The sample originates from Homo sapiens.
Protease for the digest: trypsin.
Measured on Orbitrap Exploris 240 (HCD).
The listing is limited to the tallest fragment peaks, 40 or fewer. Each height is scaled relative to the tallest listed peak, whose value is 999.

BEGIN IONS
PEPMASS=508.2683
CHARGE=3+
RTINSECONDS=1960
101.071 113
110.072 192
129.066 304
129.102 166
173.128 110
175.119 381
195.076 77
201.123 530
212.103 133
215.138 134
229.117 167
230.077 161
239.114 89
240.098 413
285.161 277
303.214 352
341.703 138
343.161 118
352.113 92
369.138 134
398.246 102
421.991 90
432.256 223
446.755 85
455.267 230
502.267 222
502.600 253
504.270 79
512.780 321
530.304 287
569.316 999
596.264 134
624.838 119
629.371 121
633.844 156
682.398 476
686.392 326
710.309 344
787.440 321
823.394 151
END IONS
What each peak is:
- y1, 175.119
- y2, 303.214
- y3, 432.256
- y4, 569.316
- y4 2+, 285.161
- y5, 682.398
- y5 2+, 341.703
- y6 2+, 398.246
- y7 2+, 455.267
- y8 2+, 512.780
- y10 2+, 633.844
- y7-NH3 2+, 446.755
- y8-NH3 2+, 504.270
- y10-H2O 2+, 624.838
- b2-H2O, 239.114
- b2-NH3, 240.098
- b3-NH3, 369.138
- b5-H2O, 596.264
- b6-H2O, 710.309
- b7-H2O, 823.394
- a1, 101.071
- prec-H2O 3+, 502.267
- internal LD-CO, 201.123
- internal LD, 229.117
- internal DN, 230.077
- internal LDN, 343.161
- immonium H, 110.072
- prec-H2O 3+ isotope, 502.600
Interpretation: QQELDNLLHEKR
Match probability: 99%
Mods: none
Calculated mass: 1521.7900 Da
Matched intensity: 76%
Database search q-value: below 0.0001
Protein match: Transducin beta-like protein 3 (TBL3, Q12788)
Residues: 654-665
Species: Homo sapiens
Neutral mass: 1521.783 Da